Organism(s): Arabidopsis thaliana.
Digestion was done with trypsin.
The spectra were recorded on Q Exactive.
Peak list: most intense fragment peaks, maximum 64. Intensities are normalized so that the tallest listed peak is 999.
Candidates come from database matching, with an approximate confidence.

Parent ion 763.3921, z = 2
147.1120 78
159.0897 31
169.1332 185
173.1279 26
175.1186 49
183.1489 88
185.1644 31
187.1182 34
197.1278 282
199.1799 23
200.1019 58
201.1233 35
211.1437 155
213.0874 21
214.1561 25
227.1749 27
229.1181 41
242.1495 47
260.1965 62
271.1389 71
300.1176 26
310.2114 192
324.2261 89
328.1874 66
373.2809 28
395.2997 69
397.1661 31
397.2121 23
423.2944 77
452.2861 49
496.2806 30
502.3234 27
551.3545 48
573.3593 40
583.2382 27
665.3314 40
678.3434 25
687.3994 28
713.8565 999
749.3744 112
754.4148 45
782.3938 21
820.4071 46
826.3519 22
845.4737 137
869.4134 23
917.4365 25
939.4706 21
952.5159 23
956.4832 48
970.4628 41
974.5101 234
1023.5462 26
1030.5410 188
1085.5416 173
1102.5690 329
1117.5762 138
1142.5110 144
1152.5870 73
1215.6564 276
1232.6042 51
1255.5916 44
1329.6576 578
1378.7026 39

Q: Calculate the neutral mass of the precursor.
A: 1524.770 Da, which is the difference m/z − 1.00728 multiplied by 2.

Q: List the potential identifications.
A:
1. VPPDSPLAPQWYR, confident, 99%

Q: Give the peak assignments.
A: 159.0897 [W immonium] | 169.1332 [a2] | 175.1186 [y1] | 183.1489 [internal-PL-CO] | 197.1278 [b2] | 211.1437 [internal-PL] | 213.0874 [internal-PD] | 300.1176 [internal-PDS] | 665.3314 [y11^2] | 713.8565 [y12^2] | 749.3744 [y5] | 820.4071 [y6] | 1030.5410 [y8] | 1117.5762 [y9] | 1232.6042 [y10] | 1329.6576 [y11]
Looks chimeric with: AQALGDTSSLEFMR, 2+, precursor 763.37. Ions: 200.1019 [b2] | 271.1389 [b3] | 869.4134 [y7] | 970.4628 [y8] | 1142.5110 [y10] | 1255.5916 [y11]